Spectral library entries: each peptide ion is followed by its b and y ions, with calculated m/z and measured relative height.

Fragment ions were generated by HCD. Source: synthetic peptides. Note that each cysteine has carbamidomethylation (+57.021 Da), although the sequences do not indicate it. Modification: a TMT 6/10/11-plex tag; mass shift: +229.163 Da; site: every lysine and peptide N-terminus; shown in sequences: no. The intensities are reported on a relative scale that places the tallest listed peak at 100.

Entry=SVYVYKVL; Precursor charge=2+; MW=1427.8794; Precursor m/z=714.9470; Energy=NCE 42
mass|Relative %|label
231.170|13|y2
317.202|99|b1
416.271|82|b2
579.334|100|b3
588.428|25|y3
599.865|25|b6++
649.400|7|b7++
678.402|59|b4
751.492|27|y4
841.466|21|b5
850.560|10|y5
1013.623|12|y6
1112.692|5|y7

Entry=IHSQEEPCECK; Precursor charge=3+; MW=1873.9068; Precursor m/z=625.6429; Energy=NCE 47
mass|Relative %|label
240.660|47|b2++
284.176|21|b3++
343.254|100|b1
348.206|20|b4++
376.276|58|y1
412.727|15|b5++
480.313|79|b2
536.306|62|y2
567.345|37|b3
665.349|37|y3
695.404|19|b4
824.446|16|b5
825.380|27|y4
922.432|22|y5
953.489|5|b6

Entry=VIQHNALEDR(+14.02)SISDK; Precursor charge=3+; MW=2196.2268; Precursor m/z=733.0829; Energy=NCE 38
mass|Relative %|label
329.239|99|b1
354.224|23|b4++
376.276|100|y1
411.245|63|b5++
442.323|52|b2
446.764|56|b6++
474.787|70|y6++
491.303|9|y2
503.306|10|b7++
532.301|43|y7++
567.827|11|b8++
570.381|60|b3
578.335|35|y3
625.341|7|b9++
653.364|6|y9++
688.883|19|y10++
691.419|21|y4
707.440|20|b4
710.399|9|b10++
745.904|19|y11++
778.451|41|y5
814.434|32|y12++
821.483|15|b5
878.463|19|y13++
892.520|18|b6
911.486|35|b14++
935.005|51|y14++
1005.604|9|b7
1134.647|7|b8
1249.674|18|b9

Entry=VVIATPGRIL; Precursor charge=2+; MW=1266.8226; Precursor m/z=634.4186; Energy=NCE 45
mass|Relative %|label
132.102|2|y1
245.186|6|y2
329.239|100|b1
364.227|2|y7++
401.287|3|y3
428.307|80|b2
458.309|2|y4
512.329|10|b8++
541.391|56|b3
555.361|27|y5
612.428|55|b4
656.409|5|y6
713.476|31|b5
727.446|18|y7
840.530|15|y8
867.550|5|b7
939.599|20|y9

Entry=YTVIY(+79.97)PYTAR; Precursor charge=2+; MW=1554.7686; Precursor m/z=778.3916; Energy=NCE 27
mass|Relative %|label
175.119|99|y1
246.156|66|y2
347.204|55|y3
393.234|100|b1
494.281|77|b2
593.350|82|b3
607.320|47|y5
706.434|81|b4
850.349|35|y6
949.463|83|b5
963.434|65|y7
1062.502|52|y8
1163.550|78|y9
1209.579|27|b7
1381.664|24|b9

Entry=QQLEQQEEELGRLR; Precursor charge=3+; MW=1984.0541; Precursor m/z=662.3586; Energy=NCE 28
mass|Relative %|label
175.119|82|y1
222.656|6|y3++
251.166|5|y4++
288.203|16|y2
307.708|69|y5++
358.229|34|b1
372.230|59|y6++
436.751|70|y7++
486.287|54|b2
501.326|11|y4
565.302|12|y9++
599.371|63|b3
614.410|12|y5
629.331|74|y10++
693.852|7|y11++
728.414|100|b4
743.452|10|y6
750.394|11|y12++
814.424|27|y13++
849.436|38|b12++
856.473|38|b5
872.495|13|y7
905.978|39|b13++
984.531|29|b6
1001.537|4|y8
1113.574|20|b7
1242.616|8|b8
1371.659|7|b9

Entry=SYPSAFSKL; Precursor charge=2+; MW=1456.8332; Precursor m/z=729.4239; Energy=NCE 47
mass|Relative %|label
317.202|100|b1
480.266|30|b2
489.360|10|y2
576.392|12|y3
664.350|11|b4
723.460|5|y4
735.387|6|b5
794.497|4|y5
881.529|3|y6
882.456|2|b6
978.582|5|y7

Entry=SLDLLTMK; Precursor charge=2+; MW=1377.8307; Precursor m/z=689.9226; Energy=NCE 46
mass|Relative %|label
317.202|29|b1
376.276|21|y1
430.286|11|b2
507.316|14|y2
545.313|100|b3
608.364|14|y3
658.397|26|b4
721.448|7|y4
771.481|11|b5
834.532|4|y5
872.529|3|b6
949.559|2|y6

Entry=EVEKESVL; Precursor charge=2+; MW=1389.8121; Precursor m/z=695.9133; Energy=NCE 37
mass|Relative %|label
231.170|8|y2
359.213|54|b1
458.281|17|b2
472.794|18|b4++
537.316|54|b5++
580.832|100|b6++
587.324|25|b3
630.366|69|b7++
804.503|16|y5
933.545|15|y6
1032.614|21|y7

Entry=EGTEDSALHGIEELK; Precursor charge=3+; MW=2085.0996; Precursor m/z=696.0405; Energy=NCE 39
mass|Relative %|label
359.213|13|b1
376.276|85|y1
416.234|4|b2
489.360|50|y2
517.282|12|b3
527.808|37|y7++
585.285|30|b9++
613.796|44|b10++
618.402|43|y3
646.325|17|b4
663.385|5|y10++
670.338|7|b11++
734.859|6|b12++
747.445|67|y4
761.352|59|b5
799.381|6|b13++
848.383|48|b6
860.529|25|y5
917.551|93|y6
919.421|100|b7
1032.505|67|b8
1054.609|12|y7

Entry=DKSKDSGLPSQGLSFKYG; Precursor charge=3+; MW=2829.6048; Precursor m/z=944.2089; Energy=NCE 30
mass|Relative %|label
345.197|1|b1
596.361|1|y3
631.390|8|b5++
656.859|1|y10++
703.416|3|b7++
743.429|1|y4
759.958|8|b8++
830.461|2|y5
916.030|2|b11++
943.545|5|y6
944.541|100|b12++
1000.567|2|y7
1001.083|1|b13++
1312.710|3|y10
1569.847|1|y13

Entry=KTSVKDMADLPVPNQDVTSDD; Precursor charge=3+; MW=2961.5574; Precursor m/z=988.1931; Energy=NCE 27
mass|Relative %|label
249.072|4|y2
336.104|3|y3
437.151|6|y4
536.220|1|y5
616.421|1|b5++
673.934|9|b6++
739.454|2|b7++
774.973|4|b8++
779.305|1|y7
832.486|38|b9++
889.028|34|b10++
937.555|13|b11++
987.089|100|b12++
990.401|24|y9
1092.637|3|b14++
1156.666|3|b15++
1186.522|3|y11
1214.180|5|b16++
1263.714|4|b17++
1299.606|2|y12

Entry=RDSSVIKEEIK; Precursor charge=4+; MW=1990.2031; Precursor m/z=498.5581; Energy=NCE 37
mass|Relative %|label
193.639|8|b1++
251.153|71|b2++
294.669|7|b3++
338.185|27|b4++
376.276|100|y1
387.719|22|b5++
406.600|5|y6+++
415.596|18|b7+++
444.261|18|b6++
458.610|35|b8+++
489.360|69|y2
501.298|11|b2
501.624|78|b9+++
539.319|14|b10+++
552.855|96|y5++
609.397|77|y6++
618.402|52|y3
622.890|7|b7++
658.931|25|y7++
675.362|20|b4
687.411|12|b8++
702.447|19|y8++
745.963|35|y9++
747.445|59|y4
751.933|43|b9++
774.431|21|b5
803.477|7|y10++
808.475|10|b10++
887.515|15|b6